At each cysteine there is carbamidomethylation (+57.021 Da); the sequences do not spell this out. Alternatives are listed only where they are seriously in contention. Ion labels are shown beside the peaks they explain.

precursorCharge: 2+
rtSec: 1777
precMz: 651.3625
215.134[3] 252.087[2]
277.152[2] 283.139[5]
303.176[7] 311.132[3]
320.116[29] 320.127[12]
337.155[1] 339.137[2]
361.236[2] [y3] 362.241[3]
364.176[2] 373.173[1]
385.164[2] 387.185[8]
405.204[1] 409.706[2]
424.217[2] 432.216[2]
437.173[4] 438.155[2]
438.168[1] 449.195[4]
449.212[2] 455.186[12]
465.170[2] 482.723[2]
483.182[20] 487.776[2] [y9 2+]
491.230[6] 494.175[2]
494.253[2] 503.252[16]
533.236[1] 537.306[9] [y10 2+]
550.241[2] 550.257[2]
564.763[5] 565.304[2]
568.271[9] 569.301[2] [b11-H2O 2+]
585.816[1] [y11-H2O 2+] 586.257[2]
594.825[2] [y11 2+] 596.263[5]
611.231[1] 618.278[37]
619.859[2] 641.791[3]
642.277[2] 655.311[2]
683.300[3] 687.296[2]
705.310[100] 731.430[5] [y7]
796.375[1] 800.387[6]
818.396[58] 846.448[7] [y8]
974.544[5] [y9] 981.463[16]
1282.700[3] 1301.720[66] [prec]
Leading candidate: LDVKDGELATIK
Confidence in the match: 0.90
Calculated monoisotopic mass: 1300.7238 Da | Intensity explained: 19% | Cleavages seen: 6 of 11 | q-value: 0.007 | Precursor neutral mass: 1300.710 Da | Residues the ladder does not order: G6-A9, T10-K12

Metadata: The proteins underwent trypsin digestion.